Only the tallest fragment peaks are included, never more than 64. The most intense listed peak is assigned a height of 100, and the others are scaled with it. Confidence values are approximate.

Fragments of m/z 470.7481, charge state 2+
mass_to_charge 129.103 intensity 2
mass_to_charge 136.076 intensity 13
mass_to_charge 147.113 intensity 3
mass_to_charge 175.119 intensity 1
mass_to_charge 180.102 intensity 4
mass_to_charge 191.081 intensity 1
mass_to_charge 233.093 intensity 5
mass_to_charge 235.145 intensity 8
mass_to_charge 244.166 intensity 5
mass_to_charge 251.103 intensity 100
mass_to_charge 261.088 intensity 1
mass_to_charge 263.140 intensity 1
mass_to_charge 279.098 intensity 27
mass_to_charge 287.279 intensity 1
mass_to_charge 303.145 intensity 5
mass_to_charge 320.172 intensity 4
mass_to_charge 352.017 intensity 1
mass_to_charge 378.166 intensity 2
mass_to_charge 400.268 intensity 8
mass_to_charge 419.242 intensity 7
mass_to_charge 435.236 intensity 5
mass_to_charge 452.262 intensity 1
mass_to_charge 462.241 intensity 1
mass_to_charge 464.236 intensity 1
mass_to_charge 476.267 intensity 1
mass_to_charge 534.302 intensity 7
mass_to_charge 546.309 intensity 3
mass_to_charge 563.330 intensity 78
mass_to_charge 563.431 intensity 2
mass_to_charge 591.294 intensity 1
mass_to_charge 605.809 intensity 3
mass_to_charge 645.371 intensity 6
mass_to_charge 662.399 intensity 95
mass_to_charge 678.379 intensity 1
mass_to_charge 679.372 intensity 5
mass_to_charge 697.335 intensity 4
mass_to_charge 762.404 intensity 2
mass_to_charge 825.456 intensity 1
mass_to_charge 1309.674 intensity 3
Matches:
1) DYVYRPK (prob. 99%)
Modified residues: none | Chemical formula: C44H65N11O12 | Monoisotopic mass: 939.4814 Da | Error: +0.2 ppm | Bond coverage: 6 of 6
Fragment annotation:
mass_to_charge 129.103 intensity 2 assignment y1-H2O
mass_to_charge 136.076 intensity 13 assignment imm Y
mass_to_charge 147.113 intensity 3 assignment y1
mass_to_charge 175.119 intensity 1 assignment unknown
mass_to_charge 180.102 intensity 4 assignment unknown
mass_to_charge 191.081 intensity 1 assignment unknown
mass_to_charge 233.093 intensity 5 assignment unknown
mass_to_charge 235.145 intensity 8 assignment int. YV-CO
mass_to_charge 244.166 intensity 5 assignment y2
mass_to_charge 251.103 intensity 100 assignment a2
mass_to_charge 261.088 intensity 1 assignment b2-H2O
mass_to_charge 263.140 intensity 1 assignment int. YV
mass_to_charge 279.098 intensity 27 assignment b2
mass_to_charge 287.279 intensity 1 assignment unknown
mass_to_charge 303.145 intensity 5 assignment unknown
mass_to_charge 320.172 intensity 4 assignment int. YR
mass_to_charge 352.017 intensity 1 assignment unknown
mass_to_charge 378.166 intensity 2 assignment b3
mass_to_charge 400.268 intensity 8 assignment y3
mass_to_charge 419.242 intensity 7 assignment int. VYR
mass_to_charge 435.236 intensity 5 assignment unknown
mass_to_charge 452.262 intensity 1 assignment unknown
mass_to_charge 462.241 intensity 1 assignment unknown
mass_to_charge 464.236 intensity 1 assignment unknown
mass_to_charge 476.267 intensity 1 assignment unknown
mass_to_charge 534.302 intensity 7 assignment unknown
mass_to_charge 546.309 intensity 3 assignment y4-NH3
mass_to_charge 563.330 intensity 78 assignment y4
mass_to_charge 563.431 intensity 2 assignment unknown
mass_to_charge 591.294 intensity 1 assignment unknown
mass_to_charge 605.809 intensity 3 assignment unknown
mass_to_charge 645.371 intensity 6 assignment y5-NH3
mass_to_charge 662.399 intensity 95 assignment y5
mass_to_charge 678.379 intensity 1 assignment unknown
mass_to_charge 679.372 intensity 5 assignment unknown
mass_to_charge 697.335 intensity 4 assignment b5
mass_to_charge 762.404 intensity 2 assignment unknown
mass_to_charge 825.456 intensity 1 assignment y6
mass_to_charge 1309.674 intensity 3 assignment unknown

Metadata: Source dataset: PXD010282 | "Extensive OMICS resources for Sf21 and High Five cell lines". The study's record names Spodoptera frugiperda and Trichoplusia ni. The sample: strain: High Five; material: cells; extract: tryptic peptides, high pH reversed-phase prefractionated; method: MaxQuant Andromeda peak list, HCD FTMS. Digestion of the proteins employed trypsin. Fragment peaks have been charge-reduced to 1+ wherever their charge could be determined.